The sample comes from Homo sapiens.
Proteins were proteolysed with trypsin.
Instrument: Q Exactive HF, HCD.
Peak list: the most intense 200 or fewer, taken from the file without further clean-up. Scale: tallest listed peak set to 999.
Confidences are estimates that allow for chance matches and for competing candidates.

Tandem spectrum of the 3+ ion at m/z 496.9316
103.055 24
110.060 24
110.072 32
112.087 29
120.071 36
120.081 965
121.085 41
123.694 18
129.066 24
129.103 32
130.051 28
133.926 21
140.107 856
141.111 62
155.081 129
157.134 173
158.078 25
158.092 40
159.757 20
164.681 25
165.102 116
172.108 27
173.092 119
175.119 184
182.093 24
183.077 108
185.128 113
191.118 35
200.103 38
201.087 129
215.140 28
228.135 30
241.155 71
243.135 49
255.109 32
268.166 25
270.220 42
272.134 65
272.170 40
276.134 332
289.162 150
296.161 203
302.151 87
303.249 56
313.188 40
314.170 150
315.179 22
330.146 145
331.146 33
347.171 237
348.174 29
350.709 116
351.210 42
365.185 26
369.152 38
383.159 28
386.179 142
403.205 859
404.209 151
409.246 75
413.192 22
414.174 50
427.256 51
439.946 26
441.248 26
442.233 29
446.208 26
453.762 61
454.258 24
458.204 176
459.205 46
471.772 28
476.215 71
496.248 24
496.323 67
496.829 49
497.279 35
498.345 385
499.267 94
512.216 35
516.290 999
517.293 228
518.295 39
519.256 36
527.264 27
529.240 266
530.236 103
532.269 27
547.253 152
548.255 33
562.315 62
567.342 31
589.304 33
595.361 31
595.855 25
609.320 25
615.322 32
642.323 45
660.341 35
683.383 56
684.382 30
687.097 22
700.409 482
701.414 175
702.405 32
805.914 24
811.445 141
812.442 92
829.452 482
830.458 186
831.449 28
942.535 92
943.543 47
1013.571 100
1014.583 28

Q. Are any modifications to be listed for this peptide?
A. Yes. To report: propionylation on K8.

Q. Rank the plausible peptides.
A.
1. EAFQALEK(prop)LNNR, 90%

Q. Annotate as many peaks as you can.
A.
112.087: immonium R-NH3
120.081: immonium F
121.085: immonium F iso1
157.134: AL-CO internal
158.092: y1-NH3
172.108: QA-CO internal
173.092: a2
175.119: y1
183.077: b2-H2O
185.128: AL internal
200.103: QA internal
201.087: b2
215.140: LE-CO internal
228.135: LN internal
243.135: LE internal
272.134: y2-NH3
276.134: FQ internal
289.162: y2
296.161: EK(prop)-H2O internal
313.188: QAL internal
314.170: EK(prop) internal
330.146: b3-H2O
331.146: b3-H2O iso1
347.171: AFQ internal
348.174: AFQ internal iso1
350.709: y5^2+
351.210: y5^2+ iso1
386.179: y3-NH3
403.205: y3
404.209: y3 iso1
409.246: LEK(prop)-H2O internal
427.256: LEK(prop) internal
442.233: QALE internal
458.204: b4-H2O
459.205: b4-H2O iso1
471.772: y7^2+
476.215: b4
499.267: y4-NH3
516.290: y4
517.293: y4 iso1
518.295: y4 iso2
519.256: a5
529.240: b5-H2O
547.253: b5
548.255: b5 iso1
562.315: y9-H2O^2+
642.323: b6-H2O
660.341: b6
683.383: y5-NH3
684.382: y5-NH3 iso1
700.409: y5
701.414: y5 iso1
811.445: y6-H2O
812.442: y6-H2O iso1
829.452: y6
830.458: y6 iso1
942.535: y7
943.543: y7 iso1
1013.571: y8